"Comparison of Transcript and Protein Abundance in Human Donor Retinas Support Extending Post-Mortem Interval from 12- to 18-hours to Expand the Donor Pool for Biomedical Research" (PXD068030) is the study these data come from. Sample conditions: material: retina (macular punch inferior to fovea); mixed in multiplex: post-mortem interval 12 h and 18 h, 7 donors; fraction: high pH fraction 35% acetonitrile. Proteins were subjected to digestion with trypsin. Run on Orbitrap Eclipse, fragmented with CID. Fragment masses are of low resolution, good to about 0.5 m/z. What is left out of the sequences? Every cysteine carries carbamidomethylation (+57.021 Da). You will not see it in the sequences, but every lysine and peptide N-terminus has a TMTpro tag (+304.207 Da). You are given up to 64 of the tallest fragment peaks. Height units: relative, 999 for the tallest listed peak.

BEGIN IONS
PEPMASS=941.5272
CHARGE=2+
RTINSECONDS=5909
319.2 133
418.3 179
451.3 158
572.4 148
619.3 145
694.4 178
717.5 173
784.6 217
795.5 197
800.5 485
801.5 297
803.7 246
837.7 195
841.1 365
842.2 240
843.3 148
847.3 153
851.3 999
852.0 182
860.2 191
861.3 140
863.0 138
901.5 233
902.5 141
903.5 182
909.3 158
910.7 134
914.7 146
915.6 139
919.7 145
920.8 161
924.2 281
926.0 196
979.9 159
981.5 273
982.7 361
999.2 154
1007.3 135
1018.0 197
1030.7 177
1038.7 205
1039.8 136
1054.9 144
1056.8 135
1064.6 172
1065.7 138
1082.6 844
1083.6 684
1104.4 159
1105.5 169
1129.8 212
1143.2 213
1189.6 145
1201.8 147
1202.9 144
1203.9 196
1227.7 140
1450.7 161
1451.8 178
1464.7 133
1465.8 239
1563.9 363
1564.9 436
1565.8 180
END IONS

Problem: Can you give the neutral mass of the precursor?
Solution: By the relation M = (m/z − 1.00728) × 2, M is 1881.040 Da.

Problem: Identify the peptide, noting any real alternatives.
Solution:
1. ILYTWTPGTLLHY (99%)

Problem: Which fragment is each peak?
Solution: 319.2 is y2, 418.3 is b1, 451.3 is y8²⁺, 694.4 is b3, 795.5 is b4, 800.5 is y7, 801.5 is y7 13C, 851.3 is b12²⁺, 901.5 is y8, 902.5 is y8 13C, 981.5 is b5, 1064.6 is b6-H2O, 1065.7 is b6-H2O 13C, 1082.6 is b6, 1083.6 is b6 13C, 1450.7 is b10, 1451.8 is b10 13C, 1464.7 is y12, 1563.9 is b11, 1564.9 is b11 13C

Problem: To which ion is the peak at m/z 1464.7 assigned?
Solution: m/z 1464.7 is labelled y12, which refers to the last 12 residues (LYTWTPGTLLHY), charge 1+.